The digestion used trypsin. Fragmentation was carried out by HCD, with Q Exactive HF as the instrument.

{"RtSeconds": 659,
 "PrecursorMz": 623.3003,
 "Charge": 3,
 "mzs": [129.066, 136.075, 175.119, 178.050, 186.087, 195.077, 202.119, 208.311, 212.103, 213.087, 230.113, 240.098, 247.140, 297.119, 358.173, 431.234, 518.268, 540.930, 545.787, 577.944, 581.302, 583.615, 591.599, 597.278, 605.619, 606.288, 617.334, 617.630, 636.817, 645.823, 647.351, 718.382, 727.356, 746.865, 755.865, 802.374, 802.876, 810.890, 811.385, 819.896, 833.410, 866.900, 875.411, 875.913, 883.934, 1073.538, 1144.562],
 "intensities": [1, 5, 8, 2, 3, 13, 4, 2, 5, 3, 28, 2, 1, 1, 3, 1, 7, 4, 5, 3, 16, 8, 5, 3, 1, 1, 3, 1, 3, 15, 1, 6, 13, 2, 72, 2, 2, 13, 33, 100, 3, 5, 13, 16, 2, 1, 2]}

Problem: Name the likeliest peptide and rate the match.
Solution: TQQGYEATRDTVSNAAR (0.99)

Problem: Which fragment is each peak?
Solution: y15(2+) 819.896 | y14(2+) 755.865 | y15-NH3(2+) 811.385 | b2 230.113 | y11(2+) 581.302 | y16-NH3(2+) M+1 875.913 | y12(2+) 645.823 | y16-NH3(2+) 875.411 | y15-H2O(2+) 810.890 | y13(2+) 727.356 | y1 175.119 | y5 518.268 | y7 718.382 | b2-H2O 212.103 | y10(2+) 545.787 | imm. Y 136.075 | a2 202.119 | internal QG 186.087 | y6 617.334 | y12-H2O(2+) 636.817 | b2-NH3 213.087 | b3 358.173 | y8 833.410 | y14-H2O(2+) 746.865 | b15-H2O(2+) 802.876 | y11-NH3 1144.562 | y4 431.234 | y10-NH3 1073.538 | precursor-NH3(3+) 617.630

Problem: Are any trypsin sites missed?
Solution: 1, namely after R9.

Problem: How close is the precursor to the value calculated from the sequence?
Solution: Taking 623.3013 as the calculated m/z, the error equals -1.6 ppm.